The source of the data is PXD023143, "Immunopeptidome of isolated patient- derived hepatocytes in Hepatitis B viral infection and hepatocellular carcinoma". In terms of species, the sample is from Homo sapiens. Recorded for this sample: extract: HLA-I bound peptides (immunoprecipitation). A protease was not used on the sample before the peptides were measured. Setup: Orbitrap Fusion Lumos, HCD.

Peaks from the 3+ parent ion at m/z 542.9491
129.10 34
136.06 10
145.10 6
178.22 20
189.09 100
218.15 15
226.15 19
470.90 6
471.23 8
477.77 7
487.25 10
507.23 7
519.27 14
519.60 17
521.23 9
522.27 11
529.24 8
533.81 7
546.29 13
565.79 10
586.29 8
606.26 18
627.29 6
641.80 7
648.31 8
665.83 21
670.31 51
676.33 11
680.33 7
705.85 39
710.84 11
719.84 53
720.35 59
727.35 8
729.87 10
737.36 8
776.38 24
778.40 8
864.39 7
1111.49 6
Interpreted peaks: {"129.10": "y1-H2O", "218.15": "y2", "519.27": "y15^3", "519.60": "y15^3 13C", "546.29": "y6", "565.79": "y11^2", "665.83": "y13^2", "729.87": "y14^2", "776.38": "y8", "778.40": "y15^2"}
Peptide candidates:
1. APKAEPEKTEGAAEAK - strong, 90%
Mods: none
Cleavages seen: 7 of 15
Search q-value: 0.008
Protein match: Brain acid soluble protein 1 (BASP1, P80723)
Protein positions: 82-97
Taxon: Homo sapiens
Observed mass: 1625.825 Da